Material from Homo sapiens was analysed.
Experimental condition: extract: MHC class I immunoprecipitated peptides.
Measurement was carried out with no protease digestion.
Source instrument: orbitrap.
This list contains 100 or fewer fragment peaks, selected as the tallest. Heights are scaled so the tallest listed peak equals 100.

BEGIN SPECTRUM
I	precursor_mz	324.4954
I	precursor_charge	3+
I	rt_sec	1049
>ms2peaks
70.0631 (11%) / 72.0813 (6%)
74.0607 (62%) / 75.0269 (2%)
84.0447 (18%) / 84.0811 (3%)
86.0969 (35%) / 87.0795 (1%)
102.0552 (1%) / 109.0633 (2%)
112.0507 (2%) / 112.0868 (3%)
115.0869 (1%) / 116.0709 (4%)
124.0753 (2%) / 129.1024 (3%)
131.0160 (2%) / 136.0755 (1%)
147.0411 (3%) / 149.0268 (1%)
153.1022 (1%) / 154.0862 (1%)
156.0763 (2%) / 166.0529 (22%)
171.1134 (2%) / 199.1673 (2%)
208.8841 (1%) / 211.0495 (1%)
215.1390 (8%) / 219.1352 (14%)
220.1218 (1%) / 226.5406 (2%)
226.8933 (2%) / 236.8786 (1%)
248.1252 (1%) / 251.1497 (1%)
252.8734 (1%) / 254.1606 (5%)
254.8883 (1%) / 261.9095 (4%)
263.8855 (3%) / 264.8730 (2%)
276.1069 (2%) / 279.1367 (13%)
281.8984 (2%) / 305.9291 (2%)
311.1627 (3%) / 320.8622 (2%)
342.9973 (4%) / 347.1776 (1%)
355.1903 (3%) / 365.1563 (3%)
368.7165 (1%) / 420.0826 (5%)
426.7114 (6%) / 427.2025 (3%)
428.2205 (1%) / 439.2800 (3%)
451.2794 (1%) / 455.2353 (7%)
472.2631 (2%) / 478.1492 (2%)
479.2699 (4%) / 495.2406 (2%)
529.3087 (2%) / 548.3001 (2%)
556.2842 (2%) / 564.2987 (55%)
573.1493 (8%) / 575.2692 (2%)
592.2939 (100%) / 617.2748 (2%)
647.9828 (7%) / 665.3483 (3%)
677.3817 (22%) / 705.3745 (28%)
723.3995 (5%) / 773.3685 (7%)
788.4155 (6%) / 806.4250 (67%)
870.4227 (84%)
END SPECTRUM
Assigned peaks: [(70.0631, "immonium P"), (74.0607, "a1"), (86.0969, "immonium L/I"), (102.0552, "y1-CH4SO"), (112.0868, "immonium R-NH3"), (166.0529, "y1"), (171.1134, "a2"), (215.1390, "y2-CH4SO"), (251.1497, "int HL"), (254.1606, "int PR"), (279.1367, "y2"), (347.1776, "b7^2+"), (426.7114, "y8-H2O^2+"), (427.2025, "y8-NH3^2+"), (455.2353, "int PRSGG"), (556.2842, "b6"), (592.2939, "int PRSGGH"), (617.2748, "y6"), (773.3685, "y7"), (788.4155, "b8-H2O"), (806.4250, "b8"), (870.4227, "y8")]
Likeliest peptide: TPRSGGHLM(ox)
ID confidence: 0.99
Monoisotopic mass: 970.4654 Da | Precursor error: -1.1 ppm | Cleavages seen: 6 of 8 | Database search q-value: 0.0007 | Source protein: Mediator of RNA polymerase II transcription subunit 1 (MED1, Q15648) | Residues whose order the peaks leave open: S4-G6